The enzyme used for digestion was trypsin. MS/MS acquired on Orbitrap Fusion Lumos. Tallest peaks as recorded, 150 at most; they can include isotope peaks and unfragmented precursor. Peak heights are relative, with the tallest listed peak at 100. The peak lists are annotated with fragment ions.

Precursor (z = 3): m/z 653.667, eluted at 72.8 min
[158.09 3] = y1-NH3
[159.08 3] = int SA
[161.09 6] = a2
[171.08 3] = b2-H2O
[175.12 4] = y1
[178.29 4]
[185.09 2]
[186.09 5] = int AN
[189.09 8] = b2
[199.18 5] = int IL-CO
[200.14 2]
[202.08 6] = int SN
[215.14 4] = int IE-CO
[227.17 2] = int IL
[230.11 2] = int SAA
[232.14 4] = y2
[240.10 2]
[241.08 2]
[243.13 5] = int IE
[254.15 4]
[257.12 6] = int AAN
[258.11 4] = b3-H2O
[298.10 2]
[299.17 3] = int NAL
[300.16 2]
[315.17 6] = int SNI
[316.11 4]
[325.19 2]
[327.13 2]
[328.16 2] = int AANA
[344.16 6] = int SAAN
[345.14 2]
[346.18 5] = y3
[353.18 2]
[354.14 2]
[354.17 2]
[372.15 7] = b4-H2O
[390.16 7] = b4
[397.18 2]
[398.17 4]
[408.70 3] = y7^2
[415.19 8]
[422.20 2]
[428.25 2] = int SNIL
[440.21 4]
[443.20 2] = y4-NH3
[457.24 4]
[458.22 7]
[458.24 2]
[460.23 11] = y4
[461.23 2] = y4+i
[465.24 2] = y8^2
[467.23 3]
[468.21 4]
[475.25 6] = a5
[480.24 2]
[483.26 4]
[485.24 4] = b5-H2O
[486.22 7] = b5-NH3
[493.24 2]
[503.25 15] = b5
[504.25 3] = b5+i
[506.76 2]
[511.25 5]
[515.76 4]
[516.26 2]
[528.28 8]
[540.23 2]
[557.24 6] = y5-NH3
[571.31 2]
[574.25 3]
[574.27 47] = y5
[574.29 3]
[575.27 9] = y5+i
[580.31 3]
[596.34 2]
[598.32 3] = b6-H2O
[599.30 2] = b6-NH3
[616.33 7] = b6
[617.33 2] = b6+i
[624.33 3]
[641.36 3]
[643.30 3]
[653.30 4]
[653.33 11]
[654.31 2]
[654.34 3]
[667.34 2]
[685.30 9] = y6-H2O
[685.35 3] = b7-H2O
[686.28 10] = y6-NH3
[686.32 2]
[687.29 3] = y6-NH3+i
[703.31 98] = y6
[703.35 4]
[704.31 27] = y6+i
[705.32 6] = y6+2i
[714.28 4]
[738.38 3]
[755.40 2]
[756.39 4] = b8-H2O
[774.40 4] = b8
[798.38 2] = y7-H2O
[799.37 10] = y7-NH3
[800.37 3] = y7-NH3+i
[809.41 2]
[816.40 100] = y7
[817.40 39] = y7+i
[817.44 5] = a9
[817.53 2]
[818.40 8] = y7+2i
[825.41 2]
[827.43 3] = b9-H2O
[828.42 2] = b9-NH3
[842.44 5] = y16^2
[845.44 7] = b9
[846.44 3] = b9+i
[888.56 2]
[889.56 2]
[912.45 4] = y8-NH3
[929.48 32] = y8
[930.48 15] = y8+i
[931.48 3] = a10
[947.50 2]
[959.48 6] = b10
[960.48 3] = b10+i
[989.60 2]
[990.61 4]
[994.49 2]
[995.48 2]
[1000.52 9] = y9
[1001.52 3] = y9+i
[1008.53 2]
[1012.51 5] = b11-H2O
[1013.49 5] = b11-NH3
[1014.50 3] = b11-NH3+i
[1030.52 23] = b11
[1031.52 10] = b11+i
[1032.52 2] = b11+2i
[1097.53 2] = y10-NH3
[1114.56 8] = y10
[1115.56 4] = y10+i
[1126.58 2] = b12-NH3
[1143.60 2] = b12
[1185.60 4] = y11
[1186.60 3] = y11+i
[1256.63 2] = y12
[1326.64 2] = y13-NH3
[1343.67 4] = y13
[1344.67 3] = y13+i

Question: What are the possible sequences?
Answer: STSNILSAANALIENNNGR, 99%

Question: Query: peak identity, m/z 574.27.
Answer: m/z 574.27: y5, the last 5 residues (NNNGR), charge 1+.

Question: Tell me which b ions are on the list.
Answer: b2, b4, b5, b6, b8, b9, b10, b11 and b12.